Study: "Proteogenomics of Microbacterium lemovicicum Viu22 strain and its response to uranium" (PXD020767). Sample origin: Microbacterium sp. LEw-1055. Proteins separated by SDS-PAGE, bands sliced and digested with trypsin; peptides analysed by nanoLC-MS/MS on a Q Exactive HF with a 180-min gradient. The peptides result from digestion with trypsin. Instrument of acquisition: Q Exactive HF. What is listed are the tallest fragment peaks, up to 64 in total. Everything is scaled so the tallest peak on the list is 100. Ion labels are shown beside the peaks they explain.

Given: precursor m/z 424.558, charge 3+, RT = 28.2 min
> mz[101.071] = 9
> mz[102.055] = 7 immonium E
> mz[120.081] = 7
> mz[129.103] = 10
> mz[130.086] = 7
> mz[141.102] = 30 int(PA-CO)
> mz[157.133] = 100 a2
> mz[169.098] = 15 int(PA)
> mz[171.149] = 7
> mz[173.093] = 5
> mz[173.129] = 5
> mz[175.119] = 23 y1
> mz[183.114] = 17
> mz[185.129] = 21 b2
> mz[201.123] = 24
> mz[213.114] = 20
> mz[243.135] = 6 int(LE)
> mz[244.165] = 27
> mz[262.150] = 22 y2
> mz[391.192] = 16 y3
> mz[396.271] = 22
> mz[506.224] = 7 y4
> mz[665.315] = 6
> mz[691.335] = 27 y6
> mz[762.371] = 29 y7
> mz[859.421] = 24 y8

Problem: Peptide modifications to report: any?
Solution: No modification to report.

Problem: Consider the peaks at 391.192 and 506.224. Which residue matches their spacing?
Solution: The gap comes to 115.032. The residue that fits is aspartate (D), residue mass 115.027.

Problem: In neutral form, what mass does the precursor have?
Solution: From (m/z − 1.00728) × 3 we get 1270.652 Da.

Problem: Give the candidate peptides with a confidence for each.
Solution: ALEVPAGKDESR
Estimated confidence: 0.99

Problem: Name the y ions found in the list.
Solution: y1, y2, y3, y4, y6, y7 and y8.

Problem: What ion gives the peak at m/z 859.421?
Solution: The peak at m/z 859.421 comes from y8, that is, the last 8 residues (PAGKDESR), charge 1+.

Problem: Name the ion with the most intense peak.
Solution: The peak at m/z 157.133 is a2: the first 2 residues (AL), charge 1+, minus CO.

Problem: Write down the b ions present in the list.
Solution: b2.